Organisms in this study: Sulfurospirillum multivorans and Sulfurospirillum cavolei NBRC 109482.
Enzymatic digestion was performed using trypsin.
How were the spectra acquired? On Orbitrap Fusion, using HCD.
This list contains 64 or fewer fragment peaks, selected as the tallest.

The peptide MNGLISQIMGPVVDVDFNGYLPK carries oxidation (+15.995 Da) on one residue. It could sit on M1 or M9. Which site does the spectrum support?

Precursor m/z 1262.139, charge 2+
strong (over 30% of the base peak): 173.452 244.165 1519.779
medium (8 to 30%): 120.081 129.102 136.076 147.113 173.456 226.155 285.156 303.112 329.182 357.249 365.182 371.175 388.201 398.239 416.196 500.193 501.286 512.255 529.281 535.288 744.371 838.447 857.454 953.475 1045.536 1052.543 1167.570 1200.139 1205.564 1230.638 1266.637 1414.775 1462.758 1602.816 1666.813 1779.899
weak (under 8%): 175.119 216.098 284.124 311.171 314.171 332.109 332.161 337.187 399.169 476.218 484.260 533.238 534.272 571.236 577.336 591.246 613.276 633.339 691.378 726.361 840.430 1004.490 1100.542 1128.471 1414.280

b3 at 303.112, b4 at 416.196 and y15 at 1666.813: consistent with M9, not with M1. The modification is assigned to M9: MNGLISQIM[Oxidation]GPVVDVDFNGYLPK.

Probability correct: 99%
Peaks accounted for: 147.113: y1, 244.165: y2, 357.249: y3, 577.336: y5, 691.378: y6, 838.447: y7, 953.475: y8, 1052.543: y9, 1167.570: y10, 1266.637: y11, 1462.758: y13, 1519.779: y14, 1666.813: y15, 1779.899: y16, 303.112: b3, 416.196: b4, 529.281: b5, 744.371: b7, 857.454: b8, 1004.490: b9, 129.102: y1-18, 226.155: y2-18, 1602.816: y15-64, 1045.536: y19-18^2, 399.169: b4-17, 512.255: b5-17, 726.361: b7-18, 840.430: b8-17, 388.201: a4, 501.286: a5, 216.098: int SQ, 285.156: int NGL, 311.171: int ISQ-18, 314.171: int VVD, 329.182: int ISQ, 398.239: int NGLI, 476.218: int SQIM[Oxidation], 120.081: imm. F, 136.076: imm. Y